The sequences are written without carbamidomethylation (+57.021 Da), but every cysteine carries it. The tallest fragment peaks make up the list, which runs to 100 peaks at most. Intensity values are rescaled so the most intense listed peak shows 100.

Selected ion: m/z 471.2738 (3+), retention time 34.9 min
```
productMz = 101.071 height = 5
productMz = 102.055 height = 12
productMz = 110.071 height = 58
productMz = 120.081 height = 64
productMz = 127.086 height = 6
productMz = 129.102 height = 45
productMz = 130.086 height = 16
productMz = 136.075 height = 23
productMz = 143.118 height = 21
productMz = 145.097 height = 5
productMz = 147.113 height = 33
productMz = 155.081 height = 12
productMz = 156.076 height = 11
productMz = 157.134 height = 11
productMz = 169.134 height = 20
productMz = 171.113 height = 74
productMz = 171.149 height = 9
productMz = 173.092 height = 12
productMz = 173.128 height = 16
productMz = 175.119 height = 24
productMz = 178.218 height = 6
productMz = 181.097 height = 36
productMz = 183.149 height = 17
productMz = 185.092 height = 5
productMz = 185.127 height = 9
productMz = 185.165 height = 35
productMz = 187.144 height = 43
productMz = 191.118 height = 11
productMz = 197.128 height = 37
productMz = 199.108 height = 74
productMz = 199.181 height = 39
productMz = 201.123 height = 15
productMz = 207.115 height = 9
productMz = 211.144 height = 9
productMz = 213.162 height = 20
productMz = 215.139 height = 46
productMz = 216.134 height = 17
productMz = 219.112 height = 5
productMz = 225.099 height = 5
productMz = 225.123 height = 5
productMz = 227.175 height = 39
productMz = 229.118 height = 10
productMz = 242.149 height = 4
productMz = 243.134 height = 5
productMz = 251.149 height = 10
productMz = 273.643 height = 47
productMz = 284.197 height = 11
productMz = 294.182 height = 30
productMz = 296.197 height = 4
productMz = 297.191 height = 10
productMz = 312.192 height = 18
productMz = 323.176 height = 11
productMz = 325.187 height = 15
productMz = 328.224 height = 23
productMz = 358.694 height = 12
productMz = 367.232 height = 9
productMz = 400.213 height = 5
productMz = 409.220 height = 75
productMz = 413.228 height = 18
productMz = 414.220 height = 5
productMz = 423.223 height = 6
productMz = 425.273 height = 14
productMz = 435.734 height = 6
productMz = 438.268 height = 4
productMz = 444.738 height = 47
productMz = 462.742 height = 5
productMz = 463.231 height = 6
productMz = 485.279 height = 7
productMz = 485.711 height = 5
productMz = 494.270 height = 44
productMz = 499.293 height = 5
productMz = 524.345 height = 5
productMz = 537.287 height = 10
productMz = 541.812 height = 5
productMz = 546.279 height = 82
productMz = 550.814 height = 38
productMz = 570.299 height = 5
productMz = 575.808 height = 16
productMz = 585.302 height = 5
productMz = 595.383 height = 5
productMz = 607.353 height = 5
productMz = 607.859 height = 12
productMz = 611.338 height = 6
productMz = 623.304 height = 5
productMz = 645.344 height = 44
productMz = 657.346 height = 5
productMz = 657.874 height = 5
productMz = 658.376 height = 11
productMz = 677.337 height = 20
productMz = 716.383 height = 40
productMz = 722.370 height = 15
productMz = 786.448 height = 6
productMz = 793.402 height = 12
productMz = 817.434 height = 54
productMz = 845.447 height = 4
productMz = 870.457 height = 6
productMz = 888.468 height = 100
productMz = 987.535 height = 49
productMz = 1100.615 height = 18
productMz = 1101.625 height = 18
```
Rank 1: PTILVATAVHAYR
How sure: very high
Runners-up: none in contention
Intensity explained: 68% | Cleavages seen: 11 of 12 | Precursor neutral mass: 1410.800 Da | Cleavage: one end was not made by the enzyme | Residues whose order the peaks leave open: A11-Y12
What each peak is: 175.12 [y1+ +R]; 409.22 [y3+ +AY]; 546.28 [y4+ +H]; 273.64 [y4++]; 645.34 [y5+ +V]; 323.18 [y5++]; 716.38 [y6+ +A]; 358.69 [y6++]; 817.43 [y7+ +T]; 888.47 [y8+ +A]; 444.74 [y8++]; 987.54 [y9+ +V]; 494.27 [y9++]; 1100.62 [y10+ +L]; 550.81 [y10++]; 607.35 [y11++ +I]; 657.87 [y12++ +T]; 199.11 [b2+ +PT]; 312.19 [b3+ +I]; 425.27 [b4+ +L]; 524.35 [b5+ +V]; 595.38 [b6+ +A]; 400.21 [y7-H2O++]; 870.46 [y8-H2O+]; 435.73 [y8-H2O++]; 541.81 [y10-H2O++]; 181.10 [b2-H2O+]; 294.18 [b3-H2O+]; 171.11 [a2+]; 284.20 [a3+]; 145.10 [int(AT-CO)]; 155.08 [int(AT-H2O)]; 173.09 [int(AT)]; 185.17 [int(LV-CO)]; 187.14 [int(TI-CO)]; 197.13 [int(TI-H2O)]; 199.18 [int(IL-CO)]; 213.16 [int(LV)]; 215.14 [int(TI)]; 227.18 [int(IL)]; 328.22 [int(TIL)]; 110.07 [H immonium]; 136.08 [Y immonium]; 1101.63 [y10+ isotope]

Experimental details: Sample conditions: run type: standard; material: synthetic tryptic peptide pool. Instrument used: Orbitrap Fusion ETD. Fragmentation used: HCD. These are synthetic peptides, not a digest.